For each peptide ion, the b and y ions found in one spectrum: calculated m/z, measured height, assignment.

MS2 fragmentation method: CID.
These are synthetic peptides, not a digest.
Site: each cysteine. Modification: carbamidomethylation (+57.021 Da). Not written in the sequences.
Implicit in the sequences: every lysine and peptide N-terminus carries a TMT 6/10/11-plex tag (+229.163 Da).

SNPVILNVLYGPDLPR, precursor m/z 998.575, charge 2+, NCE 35
1822.031	50 b15
1724.978	120 b14
1679.948	210 y15
1611.894	580 b13
1565.905	1000 y14
1496.867	10 b12
1468.852	80 y13
1399.815	200 b11
1369.784	510 y12
1342.793	430 b10
1256.700	770 y11
1179.730	450 b9
1143.616	500 y10
1066.646	440 b8
1029.573	200 y9
967.577	480 b7
930.504	410 y8
853.534	440 b6
840.478	20 y15++
817.420	380 y7
783.456	30 y14++
740.450	660 b5
654.357	410 y6
628.854	100 y11++
627.366	530 b4
597.336	130 y5
528.298	160 b3
500.283	30 y4
431.245	440 b2
385.256	590 y3
317.202	100 b1

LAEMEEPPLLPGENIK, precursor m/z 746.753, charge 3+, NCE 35
1352.733	250 b10
1239.649	80 b9
1209.740	10 y9
1029.512	10 b7
999.604	40 y7
948.503	20 y15++
932.460	610 b6
886.520	1000 y6
803.417	410 b5
789.467	60 y5
782.943	10 y12++
732.445	110 y4
718.422	100 y11++
674.374	20 b4
653.900	510 y10++
605.374	30 y9++
603.403	110 y3
500.305	170 y7++
489.360	70 y2
443.763	630 y6++
414.291	10 b2
376.276	450 y1
343.254	30 b1

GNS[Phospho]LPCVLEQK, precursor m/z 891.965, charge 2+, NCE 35
1407.654	70 b10
1382.695	20 y9
1279.595	70 b9
1215.697	500 y8
1150.553	50 b8
1102.613	1000 y7
1037.469	80 b7
1005.560	60 y6
938.400	40 b6
845.529	200 y5
778.370	50 b5
748.873	30 y10++
746.461	210 y4
691.851	20 y9++
681.317	90 b4
633.377	190 y3
608.352	20 y8++
568.233	30 b3
551.810	20 y7++
504.334	190 y2
503.284	20 y6++
401.235	110 b2
376.276	450 y1
287.192	50 b1

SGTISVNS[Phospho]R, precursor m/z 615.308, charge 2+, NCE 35
1055.497	70 b8
913.414	90 y8
888.499	250 b7
856.392	50 y7
774.456	390 b6
755.345	100 y6
675.387	310 b5
642.261	520 y5
588.355	1000 b4
555.229	150 y4
475.271	210 b3
457.211	130 y8++
456.160	110 y3
428.700	30 y7++
378.176	20 y6++
374.224	40 b2
342.117	80 y2
321.634	20 y5++
317.202	130 b1
175.119	90 y1